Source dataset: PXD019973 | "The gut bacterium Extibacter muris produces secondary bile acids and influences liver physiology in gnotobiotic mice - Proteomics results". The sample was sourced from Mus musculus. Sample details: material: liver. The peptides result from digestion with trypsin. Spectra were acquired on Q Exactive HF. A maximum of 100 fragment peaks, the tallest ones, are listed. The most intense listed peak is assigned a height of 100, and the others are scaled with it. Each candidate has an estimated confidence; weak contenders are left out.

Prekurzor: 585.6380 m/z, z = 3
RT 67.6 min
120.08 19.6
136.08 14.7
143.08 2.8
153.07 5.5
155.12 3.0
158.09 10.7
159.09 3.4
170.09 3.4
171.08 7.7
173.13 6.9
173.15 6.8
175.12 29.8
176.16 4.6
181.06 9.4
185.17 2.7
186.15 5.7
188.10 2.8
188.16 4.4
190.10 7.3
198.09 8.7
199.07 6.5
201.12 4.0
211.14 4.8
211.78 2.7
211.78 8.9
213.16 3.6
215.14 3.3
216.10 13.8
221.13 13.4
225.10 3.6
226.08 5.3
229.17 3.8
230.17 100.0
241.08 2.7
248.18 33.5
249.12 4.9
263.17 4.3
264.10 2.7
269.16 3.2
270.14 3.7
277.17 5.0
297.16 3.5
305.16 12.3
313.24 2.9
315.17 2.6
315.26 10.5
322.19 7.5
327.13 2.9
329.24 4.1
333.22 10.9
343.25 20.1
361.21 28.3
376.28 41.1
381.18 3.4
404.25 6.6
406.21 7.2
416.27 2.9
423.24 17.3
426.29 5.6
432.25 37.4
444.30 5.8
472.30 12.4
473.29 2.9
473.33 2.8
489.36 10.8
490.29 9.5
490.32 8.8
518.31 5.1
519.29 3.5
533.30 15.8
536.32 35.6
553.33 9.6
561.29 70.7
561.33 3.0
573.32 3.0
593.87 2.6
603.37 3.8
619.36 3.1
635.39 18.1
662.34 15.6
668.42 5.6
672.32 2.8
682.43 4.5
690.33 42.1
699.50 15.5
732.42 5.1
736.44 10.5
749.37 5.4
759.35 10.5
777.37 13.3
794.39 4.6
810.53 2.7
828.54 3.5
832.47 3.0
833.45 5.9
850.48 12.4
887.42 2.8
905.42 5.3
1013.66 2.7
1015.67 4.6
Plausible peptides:
1) [+229.1629]-MAEESQNTVLTFR, high
Modified residues: a TMT 6/10/11-plex tag on the N-terminus; Formula: C72[13C]4H124N19[15N]O25S; Error: +2.8 ppm; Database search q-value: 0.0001; Source protein: Aldehyde oxidase 3 (Aox3, G3X982); Position in protein: 225-237; Protein's organism: Mus musculus; Neutral mass: 1753.892 Da; Order taken from the database: none
Peak assignments: 120.08 F immonium, 158.09 y1-NH3, 173.13 internal TV-CO, 175.12 y1, 185.17 internal VL-CO, 188.10 internal SQ-CO, 198.09 internal SQ-H2O, 201.12 internal TV, 213.16 internal VL, 215.14 internal LT, 216.10 internal SQ, 221.13 internal TF-CO, 230.17 intact tag, 249.12 internal TF, 297.16 internal NTV-H2O, 305.16 y2-NH3, 315.17 internal NTV, 322.19 y2, 333.22 a1, 361.21 b1, 404.25 a2, 406.21 y3-NH3, 423.24 y3, 432.25 b2, 518.31 y4-H2O, 519.29 y4-NH3, 536.32 y4, 561.29 b3, 635.39 y5, 662.34 a4, 672.32 b4-H2O, 690.33 b4, 736.44 y6, 749.37 a5, 759.35 b5-H2O, 777.37 b5, 832.47 y7-H2O, 833.45 y7-NH3, 850.48 y7, 887.42 b6-H2O, 905.42 b6